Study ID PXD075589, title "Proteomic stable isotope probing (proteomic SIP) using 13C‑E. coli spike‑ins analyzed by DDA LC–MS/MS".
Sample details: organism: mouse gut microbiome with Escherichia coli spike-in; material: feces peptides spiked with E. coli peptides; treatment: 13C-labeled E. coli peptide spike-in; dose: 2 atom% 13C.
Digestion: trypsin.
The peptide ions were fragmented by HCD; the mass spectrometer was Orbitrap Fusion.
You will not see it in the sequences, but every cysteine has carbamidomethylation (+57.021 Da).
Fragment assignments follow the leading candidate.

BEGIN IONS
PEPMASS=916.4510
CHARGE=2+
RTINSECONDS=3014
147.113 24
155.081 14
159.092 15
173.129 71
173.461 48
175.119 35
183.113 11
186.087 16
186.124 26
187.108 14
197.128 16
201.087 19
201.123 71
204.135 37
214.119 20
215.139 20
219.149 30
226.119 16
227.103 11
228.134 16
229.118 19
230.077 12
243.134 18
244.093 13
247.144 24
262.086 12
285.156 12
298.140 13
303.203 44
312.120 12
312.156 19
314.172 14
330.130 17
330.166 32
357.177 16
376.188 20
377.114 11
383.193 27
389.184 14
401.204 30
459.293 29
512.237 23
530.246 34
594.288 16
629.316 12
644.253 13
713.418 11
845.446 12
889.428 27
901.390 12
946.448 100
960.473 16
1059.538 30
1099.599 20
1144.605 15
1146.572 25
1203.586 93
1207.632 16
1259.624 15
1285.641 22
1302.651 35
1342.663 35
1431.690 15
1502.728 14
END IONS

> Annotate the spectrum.
y1	147.11
y2	204.14
y3	303.20
y5	459.29
y9	889.43
y10	946.45
y11	1059.54
y12	1146.57
y13	1203.59
y14	1302.65
y15	1431.69
y16	1502.73
b2	201.12
b3	330.17
b4	401.20
b5	530.25
b6	629.32
y2-H2O	186.12
y2-NH3	187.11
b2-H2O	183.11
b3-H2O	312.16
b4-H2O	383.19
b5-H2O	512.24
a2	173.13
internal EA	201.09
internal LE-CO	215.14
internal IGG	228.13
internal EV	229.12
internal LE	243.13
internal GGE	244.09
internal EAE-H2O	312.12
internal LEA	314.17
internal EAE	330.13
internal AEVG	357.18

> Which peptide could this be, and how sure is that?
SLEAEVGSIGGEEDGVVGK (99%)

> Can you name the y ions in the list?
y1, y2, y3, y5, y9, y10, y11, y12, y13, y14, y15 and y16.

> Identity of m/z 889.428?
The ion y9 gives the peak at m/z 889.428; it corresponds to the last 9 residues (GEEDGVVGK), charge 1+.

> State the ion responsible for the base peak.
Peak m/z 946.448 -> y10: the last 10 residues (GGEEDGVVGK), charge 1+.

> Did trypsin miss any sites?
No site was missed.